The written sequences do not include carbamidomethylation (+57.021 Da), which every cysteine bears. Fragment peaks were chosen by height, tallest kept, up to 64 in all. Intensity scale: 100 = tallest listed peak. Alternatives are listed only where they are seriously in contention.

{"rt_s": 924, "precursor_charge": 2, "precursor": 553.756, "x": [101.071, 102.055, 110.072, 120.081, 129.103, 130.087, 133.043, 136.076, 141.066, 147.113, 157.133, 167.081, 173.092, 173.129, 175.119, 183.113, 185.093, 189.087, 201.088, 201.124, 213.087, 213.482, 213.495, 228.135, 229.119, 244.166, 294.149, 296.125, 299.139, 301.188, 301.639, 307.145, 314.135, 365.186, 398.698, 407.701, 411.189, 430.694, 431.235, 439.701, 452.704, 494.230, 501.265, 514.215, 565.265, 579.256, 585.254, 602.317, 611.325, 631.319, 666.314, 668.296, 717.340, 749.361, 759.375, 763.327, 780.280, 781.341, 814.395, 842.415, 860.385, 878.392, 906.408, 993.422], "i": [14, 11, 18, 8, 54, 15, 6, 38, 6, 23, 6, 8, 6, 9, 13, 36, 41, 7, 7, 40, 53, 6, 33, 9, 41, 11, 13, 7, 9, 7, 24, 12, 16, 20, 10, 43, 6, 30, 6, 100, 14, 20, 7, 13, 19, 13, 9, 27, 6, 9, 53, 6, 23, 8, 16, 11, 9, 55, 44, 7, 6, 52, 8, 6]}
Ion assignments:
- 102.055: imm. E
- 129.103: y1-H2O
- 130.087: y1-NH3
- 147.113: y1
- 201.124: a2
- 229.119: b2
- 294.149: y2
- 296.125: int(PDT-H2O)
- 301.188: y3-CH4SO
- 314.135: int(PDT)
- 365.186: y3
- 407.701: y8-CH4SO++
- 430.694: y8-H2O++
- 439.701: y8++
- 494.230: y4
- 501.265: y5-CH4SO
- 514.215: int(PDTAE)
- 565.265: y5
- 585.254: int(PDTAEA)
- 602.317: y6-CH4SO
- 666.314: y6
- 717.340: y7-CH4SO
- 763.327: y7-H2O
- 781.341: y7
- 814.395: y8-CH4SO
- 860.385: y8-H2O
- 878.392: y8
- 993.422: y9
Match: LDPDTAEAM(ox)K [0.99]
Theoretical neutral mass: 1105.4961 Da; Taxon: Xenopus laevis; Residues whose order the peaks leave open: none

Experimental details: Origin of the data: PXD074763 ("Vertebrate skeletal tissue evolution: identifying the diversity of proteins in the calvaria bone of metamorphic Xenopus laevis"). Organism(s): Xenopus laevis. Stage NF60 calvaria cleaned with collagenase/trypsin and dried, chondroitinase-treated, then extracted sequentially with 4 M guanidine (E1) and 0.5 M EDTA (E2). SP3 cleanup and trypsin digestion, reversed-phase nanoLC on UltiMate 3000 with Q Exactive HF-X, HCD. Conditions of this sample: material: calvaria bone (frontoparietal); time: stage NF60 (metamorphic tadpole). The sample was digested using trypsin. Data were collected with HCD fragmentation on Q Exactive HF-X.